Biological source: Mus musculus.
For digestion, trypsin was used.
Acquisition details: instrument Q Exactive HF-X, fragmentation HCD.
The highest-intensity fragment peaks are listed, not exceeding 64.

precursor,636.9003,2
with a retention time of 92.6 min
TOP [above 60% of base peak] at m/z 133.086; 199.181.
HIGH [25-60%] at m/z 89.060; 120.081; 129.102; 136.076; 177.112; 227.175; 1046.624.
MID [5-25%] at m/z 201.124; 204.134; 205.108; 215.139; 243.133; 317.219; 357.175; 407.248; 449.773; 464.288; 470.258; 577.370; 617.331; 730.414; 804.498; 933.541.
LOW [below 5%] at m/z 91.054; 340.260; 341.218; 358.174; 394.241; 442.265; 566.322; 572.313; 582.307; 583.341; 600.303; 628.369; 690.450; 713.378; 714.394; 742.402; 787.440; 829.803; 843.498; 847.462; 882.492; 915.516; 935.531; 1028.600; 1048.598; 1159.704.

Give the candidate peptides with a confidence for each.
LIIENILFLGK (confident, 99%)

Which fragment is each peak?
204.134 → y2
317.219 → y3
464.288 → y4
577.370 → y5
690.450 → y6
804.498 → y7
933.541 → y8
1046.624 → y9
1159.704 → y10
227.175 → b2
340.260 → b3
583.341 → b5
129.102 → y1-H2O
394.241 → y7-NH3 2+
566.322 → b5-NH3
199.181 → a2
215.139 → int IE-CO
243.133 → int IE
341.218 → int NIL
357.175 → int IEN
470.258 → int IIEN
120.081 → imm(F)

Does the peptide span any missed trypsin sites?
It has none.

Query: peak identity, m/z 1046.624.
m/z 1046.624 is labelled y9, which refers to the last 9 residues (IENILFLGK), charge 1+.

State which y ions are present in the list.
y2, y3, y4, y5, y6, y7, y8, y9 and y10.

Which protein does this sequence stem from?
Zinc finger, MYM domain containing 1 (Zmym1, Q3TJB1), residues 398 to 408.